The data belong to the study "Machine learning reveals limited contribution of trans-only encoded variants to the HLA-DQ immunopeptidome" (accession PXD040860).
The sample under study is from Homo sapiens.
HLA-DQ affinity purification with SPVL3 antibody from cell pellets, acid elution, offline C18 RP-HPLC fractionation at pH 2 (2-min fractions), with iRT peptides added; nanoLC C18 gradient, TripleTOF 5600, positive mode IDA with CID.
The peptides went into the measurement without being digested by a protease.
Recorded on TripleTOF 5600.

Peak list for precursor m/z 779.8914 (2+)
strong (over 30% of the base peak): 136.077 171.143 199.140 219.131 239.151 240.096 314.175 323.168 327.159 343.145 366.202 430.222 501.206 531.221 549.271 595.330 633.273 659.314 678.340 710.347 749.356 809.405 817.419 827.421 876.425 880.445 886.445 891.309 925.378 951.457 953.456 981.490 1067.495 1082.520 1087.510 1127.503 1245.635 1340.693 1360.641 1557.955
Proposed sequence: VVDYTTAKEFADSL
Reliability: 99%
Calculated monoisotopic mass: 1557.7563 Da | Precursor error: +7.7 ppm | Explained intensity: 37% | Cleavages seen: 7 of 13 | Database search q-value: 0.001 | Source protein: Ras-related protein Rab-1A (RAB1A, P62820) | Protein positions: 133-146 | Observed mass: 1557.768 Da
Annotated peaks:
- 136.077: Y immonium
- 171.143: a(2)
- 199.140: b(2)
- 219.131: y(2)
- 314.175: b(3)
- 809.405: y(7)
- 880.445: y(8)
- 981.490: y(9)
- 1082.520: y(10)
- 1245.635: y(11)
- 1360.641: y(12)